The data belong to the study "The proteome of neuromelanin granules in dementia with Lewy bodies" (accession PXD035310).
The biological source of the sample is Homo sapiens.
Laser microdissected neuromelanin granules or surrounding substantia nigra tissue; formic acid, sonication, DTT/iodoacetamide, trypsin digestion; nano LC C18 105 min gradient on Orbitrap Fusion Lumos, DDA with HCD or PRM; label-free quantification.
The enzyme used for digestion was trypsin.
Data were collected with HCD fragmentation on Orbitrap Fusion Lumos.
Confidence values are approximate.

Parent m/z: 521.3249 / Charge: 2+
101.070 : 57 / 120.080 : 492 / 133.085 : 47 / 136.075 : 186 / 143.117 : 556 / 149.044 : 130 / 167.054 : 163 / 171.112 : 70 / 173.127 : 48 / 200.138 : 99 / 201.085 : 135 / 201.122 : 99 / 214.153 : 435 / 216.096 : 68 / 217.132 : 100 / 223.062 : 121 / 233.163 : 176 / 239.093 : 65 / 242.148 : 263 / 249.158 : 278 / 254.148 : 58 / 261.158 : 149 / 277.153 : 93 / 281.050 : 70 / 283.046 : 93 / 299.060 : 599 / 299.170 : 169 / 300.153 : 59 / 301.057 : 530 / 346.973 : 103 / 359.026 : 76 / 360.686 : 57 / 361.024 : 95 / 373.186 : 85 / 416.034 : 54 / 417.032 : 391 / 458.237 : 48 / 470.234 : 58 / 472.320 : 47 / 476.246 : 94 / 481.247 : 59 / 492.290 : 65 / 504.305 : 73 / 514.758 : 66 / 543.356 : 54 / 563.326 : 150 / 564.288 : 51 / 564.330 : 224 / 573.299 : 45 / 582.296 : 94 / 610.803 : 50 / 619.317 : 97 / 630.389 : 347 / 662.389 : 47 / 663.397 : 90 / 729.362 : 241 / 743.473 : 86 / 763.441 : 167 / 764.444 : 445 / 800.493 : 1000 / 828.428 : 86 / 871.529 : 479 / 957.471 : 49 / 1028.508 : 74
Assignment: (+57.02)-LAGLSAALLR - 80%
Neutral mass: 1040.635 Da
Identified fragments: a(1) at 143.12, b(1) at 171.11, a(2) at 214.15, b(2) at 242.15, b(3) at 299.17, y(4) at 472.32, y(5) at 543.36, y(6) at 630.39, y(7) at 743.47, y(8) at 800.49, y(9) at 871.53